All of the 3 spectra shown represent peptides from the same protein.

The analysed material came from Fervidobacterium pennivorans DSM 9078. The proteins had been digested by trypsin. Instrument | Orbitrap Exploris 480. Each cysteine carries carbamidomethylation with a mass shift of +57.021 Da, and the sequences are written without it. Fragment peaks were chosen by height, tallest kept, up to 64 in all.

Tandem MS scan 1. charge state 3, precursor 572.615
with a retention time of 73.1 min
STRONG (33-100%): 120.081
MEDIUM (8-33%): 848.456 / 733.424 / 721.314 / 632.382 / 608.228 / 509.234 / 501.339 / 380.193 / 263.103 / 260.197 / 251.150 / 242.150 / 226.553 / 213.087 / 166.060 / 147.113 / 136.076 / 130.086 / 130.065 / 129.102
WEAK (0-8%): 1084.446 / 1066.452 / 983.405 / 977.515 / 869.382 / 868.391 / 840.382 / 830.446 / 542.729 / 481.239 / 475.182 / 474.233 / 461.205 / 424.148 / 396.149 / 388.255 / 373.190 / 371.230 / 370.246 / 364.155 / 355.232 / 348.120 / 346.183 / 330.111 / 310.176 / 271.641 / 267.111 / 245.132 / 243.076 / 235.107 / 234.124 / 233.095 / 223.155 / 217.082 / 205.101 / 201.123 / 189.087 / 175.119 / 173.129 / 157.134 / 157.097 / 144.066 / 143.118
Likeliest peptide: IHEEPDFDTMLQLK
Confidence in the match: 0.99
Peaks accounted for:
ion	m/z
imm F	120.08
y1-H2O	129.10
y1-NH3	130.09
y1	147.11
internal-DT-CO	189.09
internal-TM-CO	205.10
internal-PD	213.09
internal-DT	217.08
a2	223.16
internal-TM	233.10
internal-DF-CO	235.11
internal-LQ	242.15
internal-ML	245.13
b2	251.15
y2	260.20
internal-DF	263.10
internal-DTM-H2O	330.11
internal-DTM	348.12
internal-LQL	355.23
y3-H2O	370.25
y3-NH3	371.23
internal-MLQ	373.19
b3	380.19
y3	388.26
internal-HEE	396.15
internal-DTML	461.21
internal-PDFD	475.18
a4	481.24
y4	501.34
b4	509.23
b9^2+	542.73
y5	632.38
b6	721.31
y6	733.42
y7-H2O	830.45
a7	840.38
y7	848.46
b7	868.39
y8-H2O	977.52
b8	983.41
b9-H2O	1066.45
b9	1084.45

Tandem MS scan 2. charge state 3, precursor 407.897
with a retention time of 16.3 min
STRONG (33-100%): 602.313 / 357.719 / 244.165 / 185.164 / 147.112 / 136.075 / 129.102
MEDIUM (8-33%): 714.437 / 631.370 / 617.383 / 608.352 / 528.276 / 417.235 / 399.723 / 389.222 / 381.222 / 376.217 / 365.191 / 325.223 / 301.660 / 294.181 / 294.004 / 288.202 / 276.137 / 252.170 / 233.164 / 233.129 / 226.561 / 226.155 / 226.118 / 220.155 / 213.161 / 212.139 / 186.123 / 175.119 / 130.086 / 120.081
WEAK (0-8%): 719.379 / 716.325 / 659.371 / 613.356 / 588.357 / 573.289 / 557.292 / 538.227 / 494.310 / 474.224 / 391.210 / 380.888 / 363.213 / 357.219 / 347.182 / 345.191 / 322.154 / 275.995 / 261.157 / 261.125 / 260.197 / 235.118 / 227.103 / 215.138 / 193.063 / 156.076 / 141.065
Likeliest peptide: M[Oxidation]KLPQNIHPK
Confidence in the match: 0.99
Peaks accounted for:
ion	m/z
y1-H2O	129.10
y1-NH3	130.09
y1	147.11
b2-CH4SO	212.14
y2-H2O	226.16
y2	244.17
b2	276.14
b3-CH4SO	325.22
y3-H2O	363.21
internal-NIH	365.19
y3	381.22
b3	389.22
y7^2+	417.24
y4	494.31
y5	608.35
y6-NH3	719.38

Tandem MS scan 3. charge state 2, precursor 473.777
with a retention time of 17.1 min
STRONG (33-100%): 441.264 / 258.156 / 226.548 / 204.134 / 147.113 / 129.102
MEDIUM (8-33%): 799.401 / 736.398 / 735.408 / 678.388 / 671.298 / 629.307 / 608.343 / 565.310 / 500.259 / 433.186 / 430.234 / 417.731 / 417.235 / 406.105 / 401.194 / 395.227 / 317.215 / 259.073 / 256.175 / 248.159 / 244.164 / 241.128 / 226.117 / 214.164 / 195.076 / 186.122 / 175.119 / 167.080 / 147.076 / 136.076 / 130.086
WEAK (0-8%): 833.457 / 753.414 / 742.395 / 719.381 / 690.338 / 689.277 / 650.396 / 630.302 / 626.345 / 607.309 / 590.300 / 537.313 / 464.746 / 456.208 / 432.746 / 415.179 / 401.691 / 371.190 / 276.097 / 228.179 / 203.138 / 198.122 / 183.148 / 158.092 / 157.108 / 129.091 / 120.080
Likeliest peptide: LPQNIHPK
Confidence in the match: 0.95
Peaks accounted for:
ion	m/z
y1-H2O	129.10
y1-NH3	130.09
y1	147.11
a2	183.15
y2	244.16
y7^2+	417.24
y5	608.34
y6-NH3	719.38
y6	736.40
y7	833.46

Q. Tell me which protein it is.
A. Ribonuclease R (rnr, H9UB40).

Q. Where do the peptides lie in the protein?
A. IHEEPDFDTMLQLK (467-480), MKLPQNIHPK (490-499), LPQNIHPK (492-499).

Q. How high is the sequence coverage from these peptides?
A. 24 of the 766 residues, or 3%.